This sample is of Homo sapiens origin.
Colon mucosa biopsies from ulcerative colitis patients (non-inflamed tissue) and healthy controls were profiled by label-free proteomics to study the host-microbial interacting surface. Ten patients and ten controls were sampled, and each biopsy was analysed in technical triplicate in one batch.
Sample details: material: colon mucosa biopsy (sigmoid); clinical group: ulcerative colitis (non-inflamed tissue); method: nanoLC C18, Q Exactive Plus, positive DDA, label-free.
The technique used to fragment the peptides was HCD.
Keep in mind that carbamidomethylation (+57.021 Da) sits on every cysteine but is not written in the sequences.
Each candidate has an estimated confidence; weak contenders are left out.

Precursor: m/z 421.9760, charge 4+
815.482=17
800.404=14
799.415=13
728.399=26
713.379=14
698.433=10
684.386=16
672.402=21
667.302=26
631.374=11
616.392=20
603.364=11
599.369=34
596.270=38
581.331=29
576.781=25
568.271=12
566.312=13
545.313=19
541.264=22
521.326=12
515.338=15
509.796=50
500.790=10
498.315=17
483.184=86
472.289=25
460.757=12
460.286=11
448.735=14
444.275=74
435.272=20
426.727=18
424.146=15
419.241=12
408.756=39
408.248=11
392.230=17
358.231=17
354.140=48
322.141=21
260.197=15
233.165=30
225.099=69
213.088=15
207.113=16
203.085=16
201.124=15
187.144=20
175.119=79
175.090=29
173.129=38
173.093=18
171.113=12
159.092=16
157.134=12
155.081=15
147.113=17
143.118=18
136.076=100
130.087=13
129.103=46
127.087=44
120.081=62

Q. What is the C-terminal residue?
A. Arginine, R.

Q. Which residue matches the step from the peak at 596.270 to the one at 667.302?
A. Taking the difference yields 71.032, in agreement with alanine (A), residue mass 71.037.

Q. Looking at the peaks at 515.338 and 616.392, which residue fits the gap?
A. The observed gap, 101.054, agrees with the residue mass of threonine (T), 101.048.

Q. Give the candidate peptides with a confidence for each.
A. SHEEIAMATVTALRR, probability 99%

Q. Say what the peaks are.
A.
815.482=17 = ?
800.404=14 = ?
799.415=13 = ?
728.399=26 = ?
713.379=14 = ?
698.433=10 = y6-NH3
684.386=16 = ?
672.402=21 = ?
667.302=26 = b6
631.374=11 = ?
616.392=20 = y5
603.364=11 = ?
599.369=34 = y5-NH3
596.270=38 = b5
581.331=29 = ?
576.781=25 = ?
568.271=12 = a5
566.312=13 = ?
545.313=19 = y10++
541.264=22 = ?
521.326=12 = ?
515.338=15 = y4
509.796=50 = y9++
500.790=10 = y9-H2O++
498.315=17 = y4-NH3
483.184=86 = b4
472.289=25 = ?
460.757=12 = ?
460.286=11 = ?
448.735=14 = ?
444.275=74 = y8++
435.272=20 = y8-H2O++
426.727=18 = ?
424.146=15 = ?
419.241=12 = ?
408.756=39 = y7++
408.248=11 = ?
392.230=17 = ?
358.231=17 = y6++
354.140=48 = b3
322.141=21 = ?
260.197=15 = ?
233.165=30 = ?
225.099=69 = b2
213.088=15 = ?
207.113=16 = ?
203.085=16 = int. AM
201.124=15 = int. TV
187.144=20 = ?
175.119=79 = y1
175.090=29 = int. AM-CO
173.129=38 = int. TV-CO
173.093=18 = int. AT
171.113=12 = ?
159.092=16 = ?
157.134=12 = ?
155.081=15 = int. AT-H2O
147.113=17 = ?
143.118=18 = ?
136.076=100 = ?
130.087=13 = ?
129.103=46 = ?
127.087=44 = ?
120.081=62 = ?

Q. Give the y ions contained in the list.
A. y1, y4, y5, y6, y7, y8, y9 and y10.

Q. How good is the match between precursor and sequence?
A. With a calculated m/z of 421.9754, the error comes to +1.3 ppm.

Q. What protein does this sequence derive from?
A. Fructose-bisphosphate aldolase A (ALDOA, P04075), residues 245 to 259.

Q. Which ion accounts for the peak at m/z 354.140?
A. The signal at m/z 354.140 is annotated b3: the first 3 residues (SHE), charge 1+.